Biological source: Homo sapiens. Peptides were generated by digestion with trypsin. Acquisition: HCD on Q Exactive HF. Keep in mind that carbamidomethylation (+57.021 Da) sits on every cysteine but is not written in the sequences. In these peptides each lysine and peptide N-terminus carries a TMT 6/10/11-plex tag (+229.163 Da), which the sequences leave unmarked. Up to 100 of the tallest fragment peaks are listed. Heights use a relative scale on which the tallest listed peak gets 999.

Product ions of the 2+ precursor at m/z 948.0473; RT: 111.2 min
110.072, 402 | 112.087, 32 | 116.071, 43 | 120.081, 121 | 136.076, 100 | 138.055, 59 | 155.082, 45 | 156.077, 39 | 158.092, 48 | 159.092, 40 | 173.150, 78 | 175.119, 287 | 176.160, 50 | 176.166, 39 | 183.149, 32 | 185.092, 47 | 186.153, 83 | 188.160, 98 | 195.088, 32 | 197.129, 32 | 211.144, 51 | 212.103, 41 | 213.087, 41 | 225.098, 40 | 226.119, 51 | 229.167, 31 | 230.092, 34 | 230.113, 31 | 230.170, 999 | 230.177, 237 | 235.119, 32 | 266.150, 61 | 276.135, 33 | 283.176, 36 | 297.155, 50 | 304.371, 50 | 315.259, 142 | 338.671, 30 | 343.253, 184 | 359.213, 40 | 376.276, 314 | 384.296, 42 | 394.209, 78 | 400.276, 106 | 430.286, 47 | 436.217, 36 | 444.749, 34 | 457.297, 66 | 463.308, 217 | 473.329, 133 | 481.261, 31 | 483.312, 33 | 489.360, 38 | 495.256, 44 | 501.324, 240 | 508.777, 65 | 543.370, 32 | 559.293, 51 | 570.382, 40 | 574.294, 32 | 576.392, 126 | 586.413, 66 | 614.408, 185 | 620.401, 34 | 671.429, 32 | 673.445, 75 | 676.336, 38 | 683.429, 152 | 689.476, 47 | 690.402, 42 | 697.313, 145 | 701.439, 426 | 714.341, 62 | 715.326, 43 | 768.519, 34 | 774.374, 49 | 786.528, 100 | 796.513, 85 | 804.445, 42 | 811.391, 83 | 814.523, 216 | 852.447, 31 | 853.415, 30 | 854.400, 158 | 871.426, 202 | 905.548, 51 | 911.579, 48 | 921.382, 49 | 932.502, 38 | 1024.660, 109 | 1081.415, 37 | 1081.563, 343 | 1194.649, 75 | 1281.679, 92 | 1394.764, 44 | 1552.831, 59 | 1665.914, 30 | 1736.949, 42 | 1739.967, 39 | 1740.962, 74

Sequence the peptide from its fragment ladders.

Precursor m/z = 948.0473, charge = 2+, neutral mass = 1894.080 Da.

The y series is read from the C-terminus and starts from water plus a proton (19.018):
y1 175.119: +156.101 = R
y(n) 774.374: +599.255 = residues not identified by this step
y(n) 871.426: +97.052 = P
y(n) 1081.563: +210.137 = maybe L/I + P; order not shown
y(n) 1194.649: +113.086 = L/I
y(n) 1281.679: +87.030 = S
y(n) 1394.764: +113.085 = L/I
y(n) 1552.831: +158.067 = maybe A + S, or G + T; order not shown
Step from the final y ion to the whole peptide (MH+): 342.26 = L/I with the terminal +229.16

b ions read from the N-terminal end; the starting point is a proton (1.007):
b1 343.253: +342.246 = L/I with the terminal +229.16
b2 400.276: +57.023 = G
b3 501.324: +101.048 = T
b4 614.408: +113.084 = L/I
b5 701.439: +87.031 = S
b6 814.523: +113.084 = L/I
b7 911.579: +97.056 = P
b8 1024.660: +113.081 = L/I

Reading, N- to C-terminus: LGTLSLPLP[599.255]R (unresolved stretches are given as masses). L = Leu or Ile.

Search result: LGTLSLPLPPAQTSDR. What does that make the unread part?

599.255 = PAQTSD (calculated 599.255)
Its calculated mass is 1894.073 Da, and the precursor gives 1894.080.

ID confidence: firm
Peak identities: 112.087 -> Imm-R-NH3, 158.092 -> y1-NH3, 175.119 -> y1, 230.170 -> tag ion, 266.150 -> int. PPA, 297.155 -> int. PAQ, 315.259 -> a1, 343.253 -> b1, 394.209 -> int. PPAQ, 400.276 -> b2, 436.217 -> y8++, 473.329 -> a3, 483.312 -> b3-H2O, 495.256 -> int. PPAQT, 501.324 -> b3, 586.413 -> a4, 614.408 -> b4, 673.445 -> a5, 683.429 -> b5-H2O, 701.439 -> b5, 774.374 -> y7, 786.528 -> a6, 796.513 -> b6-H2O, 814.523 -> b6, 853.415 -> y8-H2O, 854.400 -> y8-NH3, 871.426 -> y8, 911.579 -> b7, 1024.660 -> b8, 1081.563 -> y10, 1194.649 -> y11, 1281.679 -> y12, 1394.764 -> y13, 1552.831 -> y15